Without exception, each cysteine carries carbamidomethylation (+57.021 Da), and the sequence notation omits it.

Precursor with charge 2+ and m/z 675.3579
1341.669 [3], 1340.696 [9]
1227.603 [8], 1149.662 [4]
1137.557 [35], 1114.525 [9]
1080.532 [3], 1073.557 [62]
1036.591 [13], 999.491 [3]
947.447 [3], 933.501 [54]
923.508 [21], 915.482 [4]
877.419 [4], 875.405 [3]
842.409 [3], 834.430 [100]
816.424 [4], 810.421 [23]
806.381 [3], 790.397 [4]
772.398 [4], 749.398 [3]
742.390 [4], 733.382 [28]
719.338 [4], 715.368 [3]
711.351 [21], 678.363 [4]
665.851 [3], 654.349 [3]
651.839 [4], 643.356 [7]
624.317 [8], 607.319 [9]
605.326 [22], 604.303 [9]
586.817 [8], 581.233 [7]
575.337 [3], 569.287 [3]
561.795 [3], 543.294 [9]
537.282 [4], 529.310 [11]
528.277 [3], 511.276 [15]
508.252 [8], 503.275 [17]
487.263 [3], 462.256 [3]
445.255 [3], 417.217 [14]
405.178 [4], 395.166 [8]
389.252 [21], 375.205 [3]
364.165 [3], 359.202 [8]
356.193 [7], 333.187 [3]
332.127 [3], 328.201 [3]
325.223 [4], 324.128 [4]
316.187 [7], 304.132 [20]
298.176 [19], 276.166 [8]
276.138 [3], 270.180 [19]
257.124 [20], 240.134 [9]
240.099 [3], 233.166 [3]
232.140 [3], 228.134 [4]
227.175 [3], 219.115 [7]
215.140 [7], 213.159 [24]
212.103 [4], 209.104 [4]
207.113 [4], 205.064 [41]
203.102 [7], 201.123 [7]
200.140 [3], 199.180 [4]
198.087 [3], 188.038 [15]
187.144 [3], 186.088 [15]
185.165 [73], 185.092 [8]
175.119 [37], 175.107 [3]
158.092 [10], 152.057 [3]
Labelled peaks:
- y1, 175.119
- y2, 276.166
- y3, 389.252
- y5, 605.326
- y6, 733.382
- y7, 834.430
- y8, 933.501
- y9, 1080.532
- y10, 1137.557
- y10++, 569.287
- b2, 213.159
- b3, 270.180
- b4, 417.217
- y1-NH3, 158.092
- y6-H2O, 715.368
- y7-H2O, 816.424
- y8-H2O, 915.482
- y10-CH4SO, 1073.557
- y10-CH4SO++, 537.282
- a2, 185.165
- prec-CH4SO++, 643.356
- LT-CO internal, 187.144
- VT internal, 201.123
- GM[Oxidation] internal, 205.064
- LT internal, 215.140
- VGM[Oxidation] internal, 304.132
- GM[Oxidation]VT internal, 405.178
ID: LVGM[Oxidation]VTQTDLTR, 0.99
Calculated monoisotopic mass: 1348.7021 Da | Mass error: -0.6 ppm | Matched intensity: 56% | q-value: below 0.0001 | Neutral mass: 1348.701 Da | Order taken from the database: L1-V2, T8-D9

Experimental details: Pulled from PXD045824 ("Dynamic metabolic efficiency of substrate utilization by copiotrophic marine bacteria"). The study covers Alteromonas macleodii and Ruegeria pomeroyi DSS-3. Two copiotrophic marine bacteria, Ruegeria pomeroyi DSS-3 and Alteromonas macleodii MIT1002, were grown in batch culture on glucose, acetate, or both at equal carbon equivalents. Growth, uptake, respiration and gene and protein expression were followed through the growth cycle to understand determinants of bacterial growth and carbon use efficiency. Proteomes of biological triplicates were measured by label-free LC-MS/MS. Experimental condition: strain: DSS-3; material: cells; medium: acetate. Enzymatic digestion was performed using trypsin. MS instrument: Orbitrap Fusion.